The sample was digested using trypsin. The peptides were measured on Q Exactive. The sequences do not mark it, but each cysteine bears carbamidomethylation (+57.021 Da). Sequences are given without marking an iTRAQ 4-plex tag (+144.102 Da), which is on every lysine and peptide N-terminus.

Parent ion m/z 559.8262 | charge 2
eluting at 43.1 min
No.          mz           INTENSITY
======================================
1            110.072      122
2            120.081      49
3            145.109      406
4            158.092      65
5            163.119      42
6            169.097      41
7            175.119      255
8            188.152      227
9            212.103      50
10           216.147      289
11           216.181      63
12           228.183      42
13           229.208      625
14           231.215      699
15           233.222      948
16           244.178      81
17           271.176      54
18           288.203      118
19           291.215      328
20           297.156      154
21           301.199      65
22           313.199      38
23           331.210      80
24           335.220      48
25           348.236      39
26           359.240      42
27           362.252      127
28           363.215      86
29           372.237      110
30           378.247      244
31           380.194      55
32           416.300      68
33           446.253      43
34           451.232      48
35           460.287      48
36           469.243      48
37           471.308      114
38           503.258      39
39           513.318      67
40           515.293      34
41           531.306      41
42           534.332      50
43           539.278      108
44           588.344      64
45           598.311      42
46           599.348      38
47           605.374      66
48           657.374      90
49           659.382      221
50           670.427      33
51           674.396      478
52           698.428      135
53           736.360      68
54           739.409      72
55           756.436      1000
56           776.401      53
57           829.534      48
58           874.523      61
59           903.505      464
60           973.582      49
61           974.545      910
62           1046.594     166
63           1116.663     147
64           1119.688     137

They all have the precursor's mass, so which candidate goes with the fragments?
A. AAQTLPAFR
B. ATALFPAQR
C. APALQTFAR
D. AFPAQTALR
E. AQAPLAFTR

D: AFPAQTALR. The matched b and y ions number 3 for A, 3 for B, 4 for C, 11 for D and 3 for E.

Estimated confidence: high, 99%
Marked peaks:
y7 756.436
y8 903.505
tag ion 145.109
b1 216.147
y1 175.119
a1 188.152
y6 659.382
internal PAQ 297.156
y2 288.203
b2 363.215
y7-NH3 739.409
y1-NH3 158.092
y5 588.344
y2-NH3 271.176
immonium F 120.081
internal PAQTA 469.243
y4 460.287
a2 335.220
y3 359.240
b4 531.306